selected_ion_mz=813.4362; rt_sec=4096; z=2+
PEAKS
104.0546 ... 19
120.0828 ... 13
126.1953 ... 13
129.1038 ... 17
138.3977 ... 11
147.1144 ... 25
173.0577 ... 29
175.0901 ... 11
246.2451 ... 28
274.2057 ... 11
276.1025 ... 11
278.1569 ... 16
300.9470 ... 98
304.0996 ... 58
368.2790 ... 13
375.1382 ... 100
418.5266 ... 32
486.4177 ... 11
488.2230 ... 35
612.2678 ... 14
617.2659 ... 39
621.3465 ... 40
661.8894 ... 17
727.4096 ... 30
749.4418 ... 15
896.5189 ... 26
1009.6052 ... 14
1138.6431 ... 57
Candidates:
#1 [+43.0058]-EMAIELFKPFVMK, probable
Molecular formula: C76H120N16O19S2 | Monoisotopic mass: 1624.8357 Da | Precursor error: +13.6 ppm | Share of listed intensity explained: 70% | Bond coverage: 10 of 12 | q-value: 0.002 | Measured neutral mass: 1624.858 Da | Residues whose order the peaks leave open: P9-V11
Annotated peaks: [(375.1382, "b3"), (304.0996, "b2"), (1138.6431, "y9"), (621.3465, "y5"), (617.2659, "b5"), (488.2230, "b4"), (727.4096, "y12(2+)"), (173.0577, "b1"), (896.5189, "y7"), (147.1144, "y1"), (104.0546, "M immonium"), (661.8894, "y11(2+)"), (129.1038, "y1-H2O"), (278.1569, "y2"), (749.4418, "y6"), (1009.6052, "y8"), (120.0828, "F immonium"), (276.1025, "a2")]

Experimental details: The sample: material: bacterial cells; medium: meat simulation medium; time: exponential growth phase. Proteins were cut into peptides with trypsin. Spectra were recorded on Q Exactive HF-X using HCD fragmentation.